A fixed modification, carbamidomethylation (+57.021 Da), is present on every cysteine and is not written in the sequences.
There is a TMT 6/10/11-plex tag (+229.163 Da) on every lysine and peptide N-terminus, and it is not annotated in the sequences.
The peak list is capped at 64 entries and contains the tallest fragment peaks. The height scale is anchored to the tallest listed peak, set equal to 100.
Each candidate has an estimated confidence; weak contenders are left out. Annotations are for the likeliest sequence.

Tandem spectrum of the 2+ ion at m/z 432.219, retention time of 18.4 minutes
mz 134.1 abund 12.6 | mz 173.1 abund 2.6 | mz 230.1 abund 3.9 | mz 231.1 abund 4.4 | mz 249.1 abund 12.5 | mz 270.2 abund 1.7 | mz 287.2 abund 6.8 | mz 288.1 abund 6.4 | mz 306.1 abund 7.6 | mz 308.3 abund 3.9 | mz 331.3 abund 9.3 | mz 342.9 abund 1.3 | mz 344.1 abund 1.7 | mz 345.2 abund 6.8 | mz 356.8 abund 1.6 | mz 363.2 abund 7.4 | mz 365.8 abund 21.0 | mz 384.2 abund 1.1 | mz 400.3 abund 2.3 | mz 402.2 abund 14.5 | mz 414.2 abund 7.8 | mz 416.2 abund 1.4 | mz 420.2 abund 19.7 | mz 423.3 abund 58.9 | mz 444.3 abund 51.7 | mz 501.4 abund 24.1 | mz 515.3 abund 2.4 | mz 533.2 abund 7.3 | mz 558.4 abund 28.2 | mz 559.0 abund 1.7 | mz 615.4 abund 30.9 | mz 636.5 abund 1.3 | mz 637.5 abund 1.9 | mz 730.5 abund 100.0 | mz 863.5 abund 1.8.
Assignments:
134.1	y1
249.1	y2
306.1	y3
363.2	y4
420.2	y5
533.2	y6
331.3	b1
444.3	b2
501.4	b3
558.4	b4
615.4	b5
730.5	b6
231.1	y2-H2O
345.2	y4-H2O
402.2	y5-H2O
515.3	y6-H2O
423.3	p-H2O^2+
Best candidate: TIGGGDD
Match probability: 99%
Elemental formula: C32[13C]4H59N8[15N]O15; Monoisotopic mass: 862.4235 Da; Share of listed intensity explained: 85%; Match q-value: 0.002; Order not fixed by the main ion series: none

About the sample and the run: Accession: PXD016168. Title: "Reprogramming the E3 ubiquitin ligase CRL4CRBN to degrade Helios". Species: Homo sapiens. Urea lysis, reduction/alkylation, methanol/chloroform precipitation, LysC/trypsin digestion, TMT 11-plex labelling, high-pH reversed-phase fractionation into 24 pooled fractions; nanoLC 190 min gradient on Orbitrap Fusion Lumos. Sample details: run type: fraction series; strain: Jurkat; material: cells; health: T-cell acute lymphoblastic leukemia cell line; time: 4 hours; tmt channels: vehicle (DMSO) x3, ALV1 1 µM, ALV2 1 µM; fraction: 10. Proteins were digested with trypsin. Spectra from Orbitrap Fusion Lumos, fragmentation method CID. The fragment scans are low resolution (about ±0.5 m/z).